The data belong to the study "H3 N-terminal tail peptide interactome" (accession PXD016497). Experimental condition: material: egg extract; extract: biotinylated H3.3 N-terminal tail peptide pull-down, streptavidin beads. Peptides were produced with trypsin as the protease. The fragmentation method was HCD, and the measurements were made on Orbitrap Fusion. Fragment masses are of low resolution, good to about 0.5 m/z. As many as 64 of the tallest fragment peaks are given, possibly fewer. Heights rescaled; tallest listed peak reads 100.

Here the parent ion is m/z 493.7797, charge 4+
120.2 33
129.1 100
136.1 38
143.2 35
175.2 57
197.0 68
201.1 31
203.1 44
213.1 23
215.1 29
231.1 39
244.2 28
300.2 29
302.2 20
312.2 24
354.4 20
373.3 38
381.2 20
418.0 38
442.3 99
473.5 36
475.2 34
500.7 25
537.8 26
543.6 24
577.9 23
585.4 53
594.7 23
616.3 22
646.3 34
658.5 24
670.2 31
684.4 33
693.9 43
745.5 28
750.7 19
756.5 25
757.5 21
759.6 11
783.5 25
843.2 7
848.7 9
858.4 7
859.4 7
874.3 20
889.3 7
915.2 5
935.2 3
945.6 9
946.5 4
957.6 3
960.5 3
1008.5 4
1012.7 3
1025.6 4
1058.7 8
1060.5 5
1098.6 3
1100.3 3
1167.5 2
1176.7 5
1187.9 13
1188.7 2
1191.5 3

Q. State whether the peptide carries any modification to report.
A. Negative.

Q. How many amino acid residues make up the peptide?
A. Residue count: 17.

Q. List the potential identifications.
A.
1) ELTEIAKELSLEKDVVR 98%

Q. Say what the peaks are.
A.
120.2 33 unknown
129.1 100 unknown
136.1 38 unknown
143.2 35 unknown
175.2 57 y1
197.0 68 unknown
201.1 31 unknown
203.1 44 unknown
213.1 23 unknown
215.1 29 a2
231.1 39 unknown
244.2 28 unknown
300.2 29 unknown
302.2 20 unknown
312.2 24 unknown
354.4 20 unknown
373.3 38 y3
381.2 20 unknown
418.0 38 unknown
442.3 99 unknown
473.5 36 y8(2+)
475.2 34 unknown
500.7 25 unknown
537.8 26 unknown
543.6 24 unknown
577.9 23 unknown
585.4 53 unknown
594.7 23 y10(2+)
616.3 22 y5
646.3 34 unknown
658.5 24 y11(2+)
670.2 31 b12-H2O(2+)
684.4 33 unknown
693.9 43 y12(2+)
745.5 28 y6
750.7 19 y13(2+)
756.5 25 unknown
757.5 21 unknown
759.6 11 unknown
783.5 25 unknown
843.2 7 unknown
848.7 9 unknown
858.4 7 y7
859.4 7 unknown
874.3 20 unknown
889.3 7 unknown
915.2 5 unknown
935.2 3 unknown
945.6 9 y8
946.5 4 y8 iso1
957.6 3 unknown
960.5 3 unknown
1008.5 4 unknown
1012.7 3 unknown
1025.6 4 unknown
1058.7 8 y9
1060.5 5 unknown
1098.6 3 unknown
1100.3 3 unknown
1167.5 2 unknown
1176.7 5 unknown
1187.9 13 y10
1188.7 2 y10 iso1
1191.5 3 unknown